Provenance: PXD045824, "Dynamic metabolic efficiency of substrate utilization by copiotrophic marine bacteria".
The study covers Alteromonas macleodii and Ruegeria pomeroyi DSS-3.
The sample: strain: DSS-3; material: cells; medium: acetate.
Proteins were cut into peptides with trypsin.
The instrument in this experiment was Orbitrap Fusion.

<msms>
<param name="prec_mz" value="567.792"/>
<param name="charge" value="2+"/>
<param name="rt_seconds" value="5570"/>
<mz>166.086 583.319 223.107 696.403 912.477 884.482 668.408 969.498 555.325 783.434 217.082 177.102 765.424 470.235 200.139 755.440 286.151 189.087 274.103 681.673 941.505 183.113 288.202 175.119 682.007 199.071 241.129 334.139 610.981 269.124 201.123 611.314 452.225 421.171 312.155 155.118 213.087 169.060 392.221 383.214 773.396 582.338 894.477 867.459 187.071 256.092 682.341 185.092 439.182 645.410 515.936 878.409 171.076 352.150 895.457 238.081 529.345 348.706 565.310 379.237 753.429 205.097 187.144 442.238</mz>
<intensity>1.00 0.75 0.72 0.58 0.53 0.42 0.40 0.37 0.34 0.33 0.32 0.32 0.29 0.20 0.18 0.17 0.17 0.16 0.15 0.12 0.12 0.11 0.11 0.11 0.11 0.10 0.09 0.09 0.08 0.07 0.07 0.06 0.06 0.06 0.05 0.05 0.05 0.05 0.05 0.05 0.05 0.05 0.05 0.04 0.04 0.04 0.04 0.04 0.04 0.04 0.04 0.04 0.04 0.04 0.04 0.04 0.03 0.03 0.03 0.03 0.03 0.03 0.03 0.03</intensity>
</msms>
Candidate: REPSILSEGF (99%)
PTMs: none
Chemical formula: C50H79N13O17
Bonds covered: 7 of 9
Protein match: Transcriptional regulator, putative (SPO1022, Q5LUN1)
Residues: 423-432
Explained peaks: y1 at 166.086; internal EG-H2O at 169.060; internal SI-H2O at 183.113; internal PS at 185.092; internal EG at 187.071; internal SE-CO at 189.087; internal SE-H2O at 199.071; internal SI at 201.123; y2-H2O at 205.097; internal SE at 217.082; y2 at 223.107; internal SEG-H2O at 256.092; b2-NH3 at 269.124; internal SEG at 274.103; b2 at 286.151; y3-H2O at 334.139; b6^2 at 348.706; y3 at 352.150; b7-H2O^2 at 383.214; b7^2 at 392.221; y4-H2O at 421.171; y4 at 439.182; a4 at 442.238; b4-H2O at 452.225; b4 at 470.235; a5 at 555.325; b5-H2O at 565.310; b5 at 583.319; a6 at 668.408; b6 at 696.403; a7 at 755.440; b7-H2O at 765.424; b7 at 783.434; a8 at 884.482; b8-NH3 at 895.457; b8 at 912.477; a9 at 941.505; b9 at 969.498